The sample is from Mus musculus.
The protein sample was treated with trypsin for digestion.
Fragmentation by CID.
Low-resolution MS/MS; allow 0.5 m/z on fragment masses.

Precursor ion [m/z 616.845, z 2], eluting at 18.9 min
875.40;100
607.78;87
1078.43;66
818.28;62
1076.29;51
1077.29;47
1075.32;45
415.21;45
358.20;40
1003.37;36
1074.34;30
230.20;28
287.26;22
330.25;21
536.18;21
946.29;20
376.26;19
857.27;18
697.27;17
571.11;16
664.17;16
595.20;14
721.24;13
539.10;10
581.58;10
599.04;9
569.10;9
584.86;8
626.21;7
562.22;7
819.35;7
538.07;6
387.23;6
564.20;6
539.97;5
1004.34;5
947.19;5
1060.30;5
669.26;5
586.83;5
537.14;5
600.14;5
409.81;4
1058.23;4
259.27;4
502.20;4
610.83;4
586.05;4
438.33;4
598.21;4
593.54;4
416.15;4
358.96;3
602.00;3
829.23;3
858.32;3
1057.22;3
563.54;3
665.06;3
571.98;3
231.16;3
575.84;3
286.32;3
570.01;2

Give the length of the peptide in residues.
9 residues long.

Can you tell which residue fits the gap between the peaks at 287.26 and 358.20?
The two peaks differ by 70.94; this matches alanine (A), residue mass 71.04.

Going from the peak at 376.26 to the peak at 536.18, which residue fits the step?
Gap 159.92: cysteine (C) with carbamidomethylation, residue mass 160.03.

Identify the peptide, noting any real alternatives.
[+229.1629]-GAGPGGAC[+57.0215]K[+229.1629] (confidence 0.99)

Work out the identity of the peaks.
b1	287.26
a2	330.25
b2	358.20
y1	376.26
a3	387.23
y6^2	409.81
b3	415.21
b3 isotope	416.15
y7^2	438.33
y2	536.18
y2 isotope	537.14
b5	569.10
b5 isotope	570.01
a6	598.21
p-18^2	607.78
b6	626.21
y4	664.17
y4 isotope	665.06
a7	669.26
b7	697.27
y5	721.24
y6	818.28
y6 isotope	819.35
b8	857.27
y7	875.40
y8	946.29
y8 isotope	947.19